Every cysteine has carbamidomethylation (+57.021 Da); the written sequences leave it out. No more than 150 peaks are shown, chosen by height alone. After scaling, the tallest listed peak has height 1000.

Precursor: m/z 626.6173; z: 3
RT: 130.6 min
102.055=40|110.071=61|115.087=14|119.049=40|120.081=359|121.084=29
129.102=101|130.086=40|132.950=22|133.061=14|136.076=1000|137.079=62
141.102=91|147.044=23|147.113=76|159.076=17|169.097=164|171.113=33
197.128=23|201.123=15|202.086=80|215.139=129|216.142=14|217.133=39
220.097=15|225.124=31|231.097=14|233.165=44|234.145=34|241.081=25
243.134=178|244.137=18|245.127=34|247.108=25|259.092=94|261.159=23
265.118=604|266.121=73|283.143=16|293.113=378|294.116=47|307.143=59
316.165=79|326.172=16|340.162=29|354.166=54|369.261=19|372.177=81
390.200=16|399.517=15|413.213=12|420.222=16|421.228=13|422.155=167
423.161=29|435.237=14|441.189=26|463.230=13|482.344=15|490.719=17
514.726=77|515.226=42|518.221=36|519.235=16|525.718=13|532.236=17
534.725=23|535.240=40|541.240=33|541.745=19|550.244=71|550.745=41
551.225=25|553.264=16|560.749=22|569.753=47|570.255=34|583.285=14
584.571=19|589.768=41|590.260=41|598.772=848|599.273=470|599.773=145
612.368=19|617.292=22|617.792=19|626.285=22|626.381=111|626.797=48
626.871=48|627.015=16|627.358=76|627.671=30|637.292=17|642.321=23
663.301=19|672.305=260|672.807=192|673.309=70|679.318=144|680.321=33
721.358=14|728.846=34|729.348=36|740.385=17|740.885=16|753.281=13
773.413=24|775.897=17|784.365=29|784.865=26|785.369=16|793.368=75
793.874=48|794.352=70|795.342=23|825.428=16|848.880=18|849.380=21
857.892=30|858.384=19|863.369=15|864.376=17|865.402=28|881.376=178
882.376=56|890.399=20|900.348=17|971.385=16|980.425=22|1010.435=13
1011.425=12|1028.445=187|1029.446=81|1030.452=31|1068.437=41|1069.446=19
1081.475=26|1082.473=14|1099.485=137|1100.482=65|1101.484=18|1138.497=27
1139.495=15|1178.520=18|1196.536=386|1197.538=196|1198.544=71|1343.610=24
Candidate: YEELFPAFSDSRECK, secure, 99%
Elemental formula: C83H120N20O28S
Monoisotopic mass: 1876.8302 Da
Matched intensity: 84%
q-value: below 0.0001
From protein: Alpha-soluble NSF attachment protein (NAPA, P54920)
Position in protein: 228-242
Species: Homo sapiens
Measured neutral mass: 1876.830 Da
Residues the ladder does not order: S11-E13
Ion assignments:
Y immonium: 136.076
y10^2: 598.772
a2: 265.118
y10^2+i: 599.273
y10: 1196.536
b2: 293.113
F immonium: 120.081
y11^2: 672.305
y10+i: 1197.538
y11^2+i: 672.807
y8: 1028.445
y7: 881.376
internal EL: 243.134
b3: 422.155
internal PA: 169.097
y10^2+2i: 599.773
y5: 679.318
y9: 1099.485
internal EL-28: 215.139
y1-18: 129.102
internal EE: 259.092
internal PA-28: 141.102
internal EEL: 372.177
y8+i: 1029.446
internal FPA: 316.165
y8^2: 514.726
y1: 147.113
y13^2: 793.368
a2+i: 266.121
y9^2: 550.244
y10+2i: 1198.544
y11^2+2i: 673.309
y6: 794.352
y9+i: 1100.482
Y immonium+i: 137.079
y2: 307.143
y7+i: 882.376
internal EEL-18: 354.166
y13^2+i: 793.874
b2+i: 294.116
internal LF-28: 233.165
y8^2+i: 515.226
y9^2+i: 550.745
y10-18^2: 589.768
y10-17^2: 590.260
E immonium: 102.055
y1-17: 130.086
b4: 535.240
internal FP-28: 217.133
y12^2+i: 729.348
internal PAFSD: 518.221
internal FP: 245.127
y12^2: 728.846
y5+i: 680.321
y9-18^2: 541.240
internal EL-18: 225.124
y8+2i: 1030.452
y14^2: 857.892
y5^2: 340.162
y13-18^2: 784.365
b3+i: 423.161
F immonium+i: 121.084
y7^2: 441.189
y9-18: 1081.475
y13-18^2+i: 784.865
internal EE-18: 241.081
y11: 1343.610
internal LF: 261.159
y14-17^2: 849.380
y11-18^2: 663.301
y9-18^2+i: 541.745
internal EL+i: 244.137
y9+2i: 1101.484
y14-18^2: 848.880
y10-18: 1178.520
y7-18+i: 864.376
internal ELF: 390.200
y13-18^2+2i: 785.369
y7-18: 863.369
y9-18+i: 1082.473
internal EE-28: 231.097
internal EL-28+i: 216.142
y8-18: 1010.435
internal FPAF: 463.230
y8-17: 1011.425

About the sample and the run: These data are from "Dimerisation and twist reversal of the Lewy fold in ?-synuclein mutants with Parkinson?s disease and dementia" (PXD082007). Sample origin: Homo sapiens. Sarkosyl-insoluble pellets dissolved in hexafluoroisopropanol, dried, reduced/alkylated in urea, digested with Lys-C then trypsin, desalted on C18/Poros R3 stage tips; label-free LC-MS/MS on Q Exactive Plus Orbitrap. Experimental condition: material: brain; extract: sarkosyl-insoluble fraction; clinical group: Parkinson's disease; method: label-free LC-MS/MS, Q Exactive Plus. Peptides were produced with trypsin as the protease. Tandem mass spectra were obtained by HCD.